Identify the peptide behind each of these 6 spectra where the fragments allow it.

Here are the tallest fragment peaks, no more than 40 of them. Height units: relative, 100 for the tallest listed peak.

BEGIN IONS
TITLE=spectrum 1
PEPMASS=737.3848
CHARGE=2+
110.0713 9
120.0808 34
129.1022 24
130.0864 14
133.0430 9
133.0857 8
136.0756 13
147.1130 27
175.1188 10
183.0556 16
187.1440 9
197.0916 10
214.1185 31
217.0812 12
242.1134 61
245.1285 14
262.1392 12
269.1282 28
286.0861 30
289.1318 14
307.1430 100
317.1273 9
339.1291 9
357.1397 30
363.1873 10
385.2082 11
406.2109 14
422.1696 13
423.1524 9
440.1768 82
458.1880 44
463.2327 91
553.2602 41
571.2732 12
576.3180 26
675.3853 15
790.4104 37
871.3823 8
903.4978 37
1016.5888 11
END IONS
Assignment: (fo)-NVDTLLDVIGVC(cam)K
Match confidence: fairly high
Molecular formula: C63H108N16O22S
Protein match: Replication protein A subunit (SFRICE_006183, A0A2H1WY01)
Marked peaks:
- y1, 147.1130
- y2, 307.1430
- y3, 406.2109
- y4, 463.2327
- y5, 576.3180
- y6, 675.3853
- y7, 790.4104
- y8, 903.4978
- y9, 1016.5888
- b2, 242.1134
- b3, 357.1397
- b4, 458.1880
- b5, 571.2732
- y1-H2O, 129.1022
- y1-NH3, 130.0864
- y2-H2O, 289.1318
- b3-H2O, 339.1291
- b4-H2O, 440.1768
- b5-H2O, 553.2602
- a2, 214.1185
- internal DT, 217.0812
- internal GVC(cam), 317.1273
- internal DVIG, 385.2082
- imm(C(cam)), 133.0430

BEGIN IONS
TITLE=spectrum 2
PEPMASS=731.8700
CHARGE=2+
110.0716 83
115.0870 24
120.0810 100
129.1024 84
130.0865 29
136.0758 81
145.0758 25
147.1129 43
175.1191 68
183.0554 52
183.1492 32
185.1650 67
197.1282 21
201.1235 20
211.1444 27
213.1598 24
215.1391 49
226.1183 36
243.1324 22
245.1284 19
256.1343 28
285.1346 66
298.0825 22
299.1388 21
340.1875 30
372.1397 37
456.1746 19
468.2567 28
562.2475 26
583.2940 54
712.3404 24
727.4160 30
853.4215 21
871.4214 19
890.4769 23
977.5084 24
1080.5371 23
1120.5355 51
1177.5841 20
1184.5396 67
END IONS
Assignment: LEQNSYYYLLR isolated at M+1
Match confidence: medium
Lower-ranked matches: LEQN(deam)SYYYLLR - very low
Either deamidation, or the instrument picked a heavier isotope.
Marked peaks, taking the likeliest candidate:
- y1, 175.1191
- y5, 727.4160
- y6, 890.4769
- y7, 977.5084
- b2, 243.1324
- a2, 215.1391
- imm(Y), 136.0758

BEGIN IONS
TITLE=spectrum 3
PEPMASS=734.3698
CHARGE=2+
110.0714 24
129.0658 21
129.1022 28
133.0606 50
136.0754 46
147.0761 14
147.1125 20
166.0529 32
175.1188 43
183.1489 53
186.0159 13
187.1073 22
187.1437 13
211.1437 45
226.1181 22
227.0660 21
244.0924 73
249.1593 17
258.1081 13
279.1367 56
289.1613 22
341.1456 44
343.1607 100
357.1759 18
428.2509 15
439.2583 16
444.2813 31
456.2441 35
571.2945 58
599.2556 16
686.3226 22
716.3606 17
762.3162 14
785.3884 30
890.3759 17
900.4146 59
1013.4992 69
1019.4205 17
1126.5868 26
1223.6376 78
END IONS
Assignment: DQPLLDVDHTSAR isolated at M+1
Match confidence: high
Molecular formula: C61H99N19O23
Marked peaks:
- y1, 175.1188
- y5, 571.2945
- y6, 686.3226
- y7, 785.3884
- y8, 900.4146
- y9, 1013.4992
- y10, 1126.5868
- y11, 1223.6376
- b2, 244.0924
- b3, 341.1456
- b2-NH3, 227.0660
- internal PL-CO, 183.1489
- internal PL, 211.1437
- internal QP, 226.1181
- internal PLLD, 439.2583
- imm(H), 110.0714

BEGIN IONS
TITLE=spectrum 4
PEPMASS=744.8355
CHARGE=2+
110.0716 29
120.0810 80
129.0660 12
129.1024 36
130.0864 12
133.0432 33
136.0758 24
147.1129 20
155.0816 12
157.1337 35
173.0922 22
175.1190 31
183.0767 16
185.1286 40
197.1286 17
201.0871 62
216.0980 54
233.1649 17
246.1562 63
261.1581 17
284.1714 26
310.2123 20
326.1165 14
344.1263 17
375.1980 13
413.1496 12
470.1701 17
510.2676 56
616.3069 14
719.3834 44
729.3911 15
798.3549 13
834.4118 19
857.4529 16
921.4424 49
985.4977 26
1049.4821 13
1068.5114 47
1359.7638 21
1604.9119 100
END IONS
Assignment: C(pyrocam)SLC(cam)GASFLPEHK
Match confidence: medium
Marked peaks:
- y1, 147.1129
- y2, 284.1714
- y4, 510.2676
- y7, 857.4529
- b3, 344.1263
- y1-H2O, 129.1024
- y1-NH3, 130.0864
- b3-H2O, 326.1165
- internal GAS, 216.0980
- imm(H), 110.0716
- imm(F), 120.0810
- imm(C(cam)), 133.0432

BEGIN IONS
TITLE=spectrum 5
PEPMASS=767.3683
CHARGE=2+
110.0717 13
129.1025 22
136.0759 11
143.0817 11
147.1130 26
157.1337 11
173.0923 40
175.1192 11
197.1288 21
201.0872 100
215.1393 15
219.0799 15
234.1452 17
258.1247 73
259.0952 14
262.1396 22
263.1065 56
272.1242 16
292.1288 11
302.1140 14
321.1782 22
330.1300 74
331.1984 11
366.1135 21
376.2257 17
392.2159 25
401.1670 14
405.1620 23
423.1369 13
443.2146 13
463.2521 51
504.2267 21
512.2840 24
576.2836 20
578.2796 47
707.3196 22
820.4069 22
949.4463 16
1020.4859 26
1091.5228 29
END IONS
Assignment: AEEIAAEIEN(deam)AASSK
Match confidence: high
Molecular formula: C63H104N16O28
Marked peaks:
- y1, 147.1130
- y2, 234.1452
- y3, 321.1782
- y4, 392.2159
- y5, 463.2521
- y6, 578.2796
- y7, 707.3196
- y8, 820.4069
- y9, 949.4463
- y10, 1020.4859
- y11, 1091.5228
- b2, 201.0872
- b3, 330.1300
- b4, 443.2146
- y1-H2O, 129.1025
- a2, 173.0923
- internal AA, 143.0817
- internal EE, 259.0952
- internal AAE, 272.1242

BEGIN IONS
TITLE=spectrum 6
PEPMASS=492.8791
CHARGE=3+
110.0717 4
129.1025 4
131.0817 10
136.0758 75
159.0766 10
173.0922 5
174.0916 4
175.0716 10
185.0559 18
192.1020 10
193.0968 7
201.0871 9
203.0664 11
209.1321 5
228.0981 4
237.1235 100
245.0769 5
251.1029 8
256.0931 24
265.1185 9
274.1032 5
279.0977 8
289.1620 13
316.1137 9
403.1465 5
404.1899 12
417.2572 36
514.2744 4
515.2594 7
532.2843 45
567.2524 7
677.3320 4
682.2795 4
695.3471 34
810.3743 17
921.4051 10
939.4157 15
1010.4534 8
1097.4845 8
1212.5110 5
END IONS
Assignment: unassigned

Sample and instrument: Species listed for the study: Spodoptera frugiperda and Trichoplusia ni. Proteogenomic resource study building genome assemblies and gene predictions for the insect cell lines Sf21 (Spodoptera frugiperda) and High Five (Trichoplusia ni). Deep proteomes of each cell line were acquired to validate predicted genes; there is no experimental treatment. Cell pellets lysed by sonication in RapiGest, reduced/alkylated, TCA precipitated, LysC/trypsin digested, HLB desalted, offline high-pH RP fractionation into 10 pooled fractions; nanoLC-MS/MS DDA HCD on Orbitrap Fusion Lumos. The protein sample was treated with trypsin for digestion. Charge deconvolution was applied to those fragments whose charge was readable.